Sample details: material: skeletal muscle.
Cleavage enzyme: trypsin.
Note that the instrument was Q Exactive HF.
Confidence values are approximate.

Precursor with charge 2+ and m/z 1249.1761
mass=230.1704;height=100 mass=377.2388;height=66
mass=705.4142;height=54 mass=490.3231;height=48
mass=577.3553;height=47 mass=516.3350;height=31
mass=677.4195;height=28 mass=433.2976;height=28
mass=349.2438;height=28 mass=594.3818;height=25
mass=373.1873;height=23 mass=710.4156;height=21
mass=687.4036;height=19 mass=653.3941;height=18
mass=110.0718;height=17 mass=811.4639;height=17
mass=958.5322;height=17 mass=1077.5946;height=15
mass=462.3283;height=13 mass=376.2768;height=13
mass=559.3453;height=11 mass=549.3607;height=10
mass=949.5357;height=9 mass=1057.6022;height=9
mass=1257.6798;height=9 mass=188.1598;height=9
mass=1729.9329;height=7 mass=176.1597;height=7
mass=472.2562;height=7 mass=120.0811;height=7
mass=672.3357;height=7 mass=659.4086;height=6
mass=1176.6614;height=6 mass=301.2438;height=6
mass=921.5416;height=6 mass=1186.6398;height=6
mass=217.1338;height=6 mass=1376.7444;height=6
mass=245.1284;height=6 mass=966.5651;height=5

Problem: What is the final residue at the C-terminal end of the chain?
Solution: Lysine, symbol K.

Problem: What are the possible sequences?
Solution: [+229.1629]-FLSQPFQVAEVFTGHM[+15.9949]GK[+229.1629], 99%

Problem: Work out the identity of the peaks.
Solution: {"110.0718": "H immonium", "120.0811": "F immonium", "217.1338": "internal-PF-CO", "230.1704": "cleaved tag", "245.1284": "internal-PF", "349.2438": "a(1)", "373.1873": "internal-QPF", "376.2768": "y(1)", "377.2388": "b(1)", "433.2976": "y(2)", "462.3283": "a(2)", "472.2562": "internal-PFQV", "490.3231": "b(2)", "516.3350": "y(3)-CH4SO", "549.3607": "a(3)", "559.3453": "b(3)-H2O", "577.3553": "b(3)", "653.3941": "y(4)-CH4SO", "672.3357": "internal-PFQVAE", "677.4195": "a(4)", "687.4036": "b(4)-H2O", "705.4142": "b(4)", "710.4156": "y(5)-CH4SO", "811.4639": "y(6)-CH4SO", "921.5416": "a(6)", "949.5357": "b(6)", "958.5322": "y(7)-CH4SO", "1057.6022": "y(8)-CH4SO", "1077.5946": "b(7)", "1176.6614": "b(8)", "1186.6398": "y(9)-CH4SO", "1257.6798": "y(10)-CH4SO", "1376.7444": "b(10)"}

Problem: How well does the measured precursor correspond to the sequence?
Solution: Theory gives m/z 1249.1693; the error is then +5.4 ppm.

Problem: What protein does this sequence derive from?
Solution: ATP synthase F(1) complex catalytic subunit beta, mitochondrial (Atp5f1b, P56480), residues 463 to 480.